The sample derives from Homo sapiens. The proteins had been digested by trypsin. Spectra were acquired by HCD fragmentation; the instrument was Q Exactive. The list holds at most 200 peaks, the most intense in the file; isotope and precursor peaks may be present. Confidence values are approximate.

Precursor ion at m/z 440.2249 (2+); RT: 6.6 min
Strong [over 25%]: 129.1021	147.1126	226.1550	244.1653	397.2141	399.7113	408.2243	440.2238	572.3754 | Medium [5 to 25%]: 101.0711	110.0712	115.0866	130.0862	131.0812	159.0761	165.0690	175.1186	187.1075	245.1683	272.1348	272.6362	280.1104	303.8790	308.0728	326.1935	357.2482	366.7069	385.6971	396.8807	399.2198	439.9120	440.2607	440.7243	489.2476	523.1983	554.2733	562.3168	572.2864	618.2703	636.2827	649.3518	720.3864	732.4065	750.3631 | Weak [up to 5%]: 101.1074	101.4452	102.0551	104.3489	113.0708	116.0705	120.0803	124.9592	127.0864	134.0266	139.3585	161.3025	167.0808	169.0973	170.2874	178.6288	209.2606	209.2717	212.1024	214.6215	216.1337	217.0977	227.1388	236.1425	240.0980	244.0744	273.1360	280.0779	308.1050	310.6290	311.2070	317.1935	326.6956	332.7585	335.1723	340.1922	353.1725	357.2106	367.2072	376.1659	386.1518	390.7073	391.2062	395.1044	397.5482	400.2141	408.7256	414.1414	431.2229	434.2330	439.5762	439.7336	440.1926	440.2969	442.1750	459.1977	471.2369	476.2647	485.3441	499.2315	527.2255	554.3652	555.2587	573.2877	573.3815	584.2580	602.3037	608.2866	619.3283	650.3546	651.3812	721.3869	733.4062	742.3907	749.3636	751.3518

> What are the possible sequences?
M(ox)C(cam)SKLPK
Estimated confidence: almost certain, 99%

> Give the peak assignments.
101.1074 (immonium K), 129.1021 (y1-H2O), 130.0862 (y1-NH3), 147.1126 (y1), 226.1550 (y2-H2O), 227.1388 (y2-NH3), 244.0744 (b2-CH4SO), 244.1653 (y2), 245.1683 (y2 iso1), 280.0779 (a2), 308.0728 (b2), 357.2482 (y3), 366.7069 (y6++), 367.2072 (y6++ iso1), 376.1659 (internal C(cam)SK), 395.1044 (b3), 408.2243 (parent-CH4SO++), 408.7256 (parent-CH4SO++ iso1), 431.2229 (parent-H2O++), 440.2238 (parent++), 440.7243 (parent++ iso1), 459.1977 (b4-CH4SO), 485.3441 (y4), 489.2476 (internal C(cam)SKL), 523.1983 (b4), 554.3652 (y5-H2O), 572.2864 (b5-CH4SO), 572.3754 (y5), 573.2877 (b5-CH4SO iso1), 573.3815 (y5 iso1), 608.2866 (a5), 618.2703 (b5-H2O), 636.2827 (b5), 732.4065 (y6), 733.4062 (y6 iso1)

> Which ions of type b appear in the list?
b2, b3, b4 and b5.

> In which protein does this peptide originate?
Prosaposin (PSAP, P07602), residues 345 to 351.

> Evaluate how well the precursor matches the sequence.
Calculated m/z: 440.2250; error: -0.2 ppm.